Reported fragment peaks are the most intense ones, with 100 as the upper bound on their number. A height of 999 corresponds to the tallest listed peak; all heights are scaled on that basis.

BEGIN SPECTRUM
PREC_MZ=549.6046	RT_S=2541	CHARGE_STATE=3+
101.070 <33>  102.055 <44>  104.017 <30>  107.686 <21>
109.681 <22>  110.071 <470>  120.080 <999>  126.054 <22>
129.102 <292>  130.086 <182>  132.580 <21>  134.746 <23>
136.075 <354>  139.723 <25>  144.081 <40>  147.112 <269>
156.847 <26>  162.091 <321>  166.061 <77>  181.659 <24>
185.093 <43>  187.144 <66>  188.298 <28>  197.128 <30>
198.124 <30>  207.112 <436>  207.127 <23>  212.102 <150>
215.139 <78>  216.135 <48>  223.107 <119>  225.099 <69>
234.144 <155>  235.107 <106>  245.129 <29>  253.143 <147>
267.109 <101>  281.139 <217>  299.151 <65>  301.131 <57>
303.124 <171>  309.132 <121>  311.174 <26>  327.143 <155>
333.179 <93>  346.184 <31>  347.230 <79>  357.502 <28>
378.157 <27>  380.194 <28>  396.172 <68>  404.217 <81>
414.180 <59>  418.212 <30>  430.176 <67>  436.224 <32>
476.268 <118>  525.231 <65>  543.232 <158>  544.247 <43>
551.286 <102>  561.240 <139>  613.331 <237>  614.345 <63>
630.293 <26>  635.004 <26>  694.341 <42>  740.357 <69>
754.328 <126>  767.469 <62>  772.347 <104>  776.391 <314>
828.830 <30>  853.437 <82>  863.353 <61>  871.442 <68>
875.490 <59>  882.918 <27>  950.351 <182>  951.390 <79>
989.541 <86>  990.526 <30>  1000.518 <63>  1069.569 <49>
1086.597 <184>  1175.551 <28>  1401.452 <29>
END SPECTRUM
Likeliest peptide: [+42.0106]-FHSFPNVYHELSK
How sure: 99%
Modified residues: acetylation on the N-terminus
Monoisotopic mass: 1645.7889 Da
Mass error: +1.9 ppm
Matched intensity: 64%
Stretches of unproven order: F1-H2, P5-N6
Fragment matches: {"imm E": 102.055, "imm H": 110.071, "imm F": 120.080, "y1-H2O": 129.102, "y1-NH3": 130.086, "imm Y": 136.075, "y1": 147.112, "a1": 162.091, "internal SF-CO": 207.112, "internal PN": 212.102, "y2-H2O": 216.135, "internal HS": 225.099, "y2": 234.144, "internal SF": 235.107, "internal FP": 245.129, "internal HE": 267.109, "a2": 299.151, "internal YH": 301.131, "b2-H2O": 309.132, "b2": 327.143, "y3": 347.230, "b6-NH3++": 378.157, "y6-NH3++": 380.194, "b3-H2O": 396.172, "b3": 414.180, "y4": 476.268, "b4-H2O": 543.232, "b4": 561.240, "y5": 613.331, "b6-H2O": 754.328, "b6": 772.347, "y6": 776.391}

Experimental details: The sample under study is from Homo sapiens. The protease used was trypsin. The peptide ions were fragmented by HCD.